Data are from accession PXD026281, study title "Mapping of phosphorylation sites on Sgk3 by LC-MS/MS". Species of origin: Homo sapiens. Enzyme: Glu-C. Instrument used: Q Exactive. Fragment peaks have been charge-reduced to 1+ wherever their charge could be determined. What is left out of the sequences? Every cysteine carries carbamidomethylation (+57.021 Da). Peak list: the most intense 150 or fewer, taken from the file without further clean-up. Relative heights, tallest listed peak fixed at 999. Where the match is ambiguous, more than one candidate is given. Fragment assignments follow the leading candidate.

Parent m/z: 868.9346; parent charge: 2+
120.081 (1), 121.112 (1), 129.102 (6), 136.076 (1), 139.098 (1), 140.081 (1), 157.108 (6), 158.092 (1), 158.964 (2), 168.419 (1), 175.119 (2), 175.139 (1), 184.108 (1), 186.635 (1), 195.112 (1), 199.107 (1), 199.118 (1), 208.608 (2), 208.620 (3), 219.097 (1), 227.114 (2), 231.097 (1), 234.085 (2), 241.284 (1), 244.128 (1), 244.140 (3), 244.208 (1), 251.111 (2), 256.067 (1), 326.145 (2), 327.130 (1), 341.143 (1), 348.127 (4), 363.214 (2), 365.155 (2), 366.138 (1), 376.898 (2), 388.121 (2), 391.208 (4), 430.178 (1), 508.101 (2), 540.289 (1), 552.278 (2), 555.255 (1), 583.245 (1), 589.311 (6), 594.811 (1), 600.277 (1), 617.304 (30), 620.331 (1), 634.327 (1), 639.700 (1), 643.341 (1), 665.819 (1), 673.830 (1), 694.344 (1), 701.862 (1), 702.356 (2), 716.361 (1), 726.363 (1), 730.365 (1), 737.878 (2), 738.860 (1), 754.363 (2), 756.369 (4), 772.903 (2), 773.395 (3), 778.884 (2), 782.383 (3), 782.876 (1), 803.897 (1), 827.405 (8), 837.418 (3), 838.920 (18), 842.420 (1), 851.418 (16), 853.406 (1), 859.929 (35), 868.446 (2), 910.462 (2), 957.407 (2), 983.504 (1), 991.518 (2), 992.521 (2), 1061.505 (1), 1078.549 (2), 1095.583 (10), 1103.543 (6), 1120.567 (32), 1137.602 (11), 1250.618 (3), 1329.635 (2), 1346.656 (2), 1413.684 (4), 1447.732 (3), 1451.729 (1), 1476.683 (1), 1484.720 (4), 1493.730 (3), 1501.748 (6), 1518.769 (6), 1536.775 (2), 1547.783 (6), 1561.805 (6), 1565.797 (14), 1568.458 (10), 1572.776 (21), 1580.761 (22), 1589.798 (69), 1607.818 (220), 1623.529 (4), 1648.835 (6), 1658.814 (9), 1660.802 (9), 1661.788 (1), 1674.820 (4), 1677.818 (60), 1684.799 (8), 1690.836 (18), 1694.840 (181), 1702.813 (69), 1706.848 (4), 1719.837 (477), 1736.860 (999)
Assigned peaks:
m/z 120.081: Imm-F
m/z 136.076: Imm-Y
m/z 219.097: y2
m/z 227.114: b2-17
m/z 244.140: b2
m/z 363.214: a3
m/z 391.208: b3
m/z 552.278: y9-17^2
m/z 589.311: a5
m/z 617.304: b5
m/z 634.327: b10-17^2
m/z 673.830: y11^2
m/z 726.363: a6
m/z 738.860: y12-17^2
m/z 754.363: b6
m/z 756.369: y6
m/z 827.405: y7
m/z 859.929: parent-18^2
m/z 910.462: b7
m/z 983.504: y8
m/z 1103.543: y9-17
m/z 1120.567: y9
m/z 1137.602: b9
m/z 1329.635: y11-17
m/z 1346.656: y11
m/z 1447.732: b11
m/z 1493.730: y12
m/z 1501.748: b12-17
m/z 1518.769: b12
m/z 1561.805: a13
m/z 1572.776: b13-17
m/z 1580.761: y13
m/z 1589.798: b13
m/z 1736.860: parent
Peptide call: RSFPEHRARFYAAE (confidence 0.90)
Theoretical neutral mass: 1735.8543 Da
Precursor mass error: +0.2 ppm
Explained intensity: 51%
Bonds covered: 11 of 13
Measured neutral mass: 1735.855 Da
Stretches of unproven order: P4-E5, F10-Y11